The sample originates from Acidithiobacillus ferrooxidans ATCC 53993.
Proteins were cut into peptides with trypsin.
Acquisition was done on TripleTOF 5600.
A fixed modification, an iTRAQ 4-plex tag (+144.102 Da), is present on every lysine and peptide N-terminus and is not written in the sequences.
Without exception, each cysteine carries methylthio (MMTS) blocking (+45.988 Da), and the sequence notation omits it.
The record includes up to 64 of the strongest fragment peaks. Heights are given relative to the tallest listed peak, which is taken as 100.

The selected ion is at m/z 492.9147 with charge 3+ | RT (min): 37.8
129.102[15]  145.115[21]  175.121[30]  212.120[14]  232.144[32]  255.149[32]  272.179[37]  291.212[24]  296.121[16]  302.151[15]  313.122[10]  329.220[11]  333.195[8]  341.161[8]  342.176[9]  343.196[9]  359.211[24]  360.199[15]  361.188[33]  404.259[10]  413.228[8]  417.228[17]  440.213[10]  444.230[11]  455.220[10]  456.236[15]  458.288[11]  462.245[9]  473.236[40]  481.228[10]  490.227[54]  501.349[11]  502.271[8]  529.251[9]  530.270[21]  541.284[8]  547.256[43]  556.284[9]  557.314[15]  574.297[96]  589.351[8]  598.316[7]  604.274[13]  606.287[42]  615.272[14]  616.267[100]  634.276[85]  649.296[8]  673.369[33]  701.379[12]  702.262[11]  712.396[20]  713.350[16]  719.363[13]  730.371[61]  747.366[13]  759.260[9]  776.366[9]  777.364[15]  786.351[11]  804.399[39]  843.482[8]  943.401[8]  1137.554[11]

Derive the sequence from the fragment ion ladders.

Neutral mass 1475.722 Da (precursor m/z 492.9147, 3+).

The y-ion series, read from the C-terminus, with a start of 19.018 (water plus a proton):
y1 175.121: +156.103 = R
y2 272.179: +97.058 = P
y3 359.211: +87.032 = S
y5 574.297: +215.086 = a gap that fits N + T, or Q + S (order open)
y6 673.369: +99.072 = V
y7 730.371: +57.002 = G
From the last y ion to the whole peptide (MH+): 746.36 = residues left unassigned

b fragments, read from the N-terminus, starting with one proton (1.007):
b1 232.144: +231.137 = S with the terminal +144.10
b2 361.188: +129.044 = E
b3 490.227: +129.039 = E
b4 547.256: +57.029 = G
b5 634.276: +87.020 = S
b6 747.366: +113.090 = L/I
b7 804.399: +57.033 = G

These singly charged ions give only part of the sequence: SEEGSLGV[215.086 Da]SPR. Each L may be isoleucine.

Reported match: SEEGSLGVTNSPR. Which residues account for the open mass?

The gap of 215.086 is TN, calculated 215.091.
Its calculated mass is 1475.734 Da, and the precursor gives 1475.722.

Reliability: confident
Fragment ions:
175.12: y1
232.14: b1
255.15: y2-NH3
272.18: y2
333.20: a2
342.18: y3-NH3
359.21: y3
361.19: b2
413.23: y8-H2O++
462.25: a3
490.23: b3
529.25: b4-H2O
547.26: b4
556.28: y5-H2O
574.30: y5
606.29: a5
616.27: b5-H2O
634.28: b5
673.37: y6
713.35: y7-NH3
730.37: y7
747.37: b6
804.40: b7
843.48: y8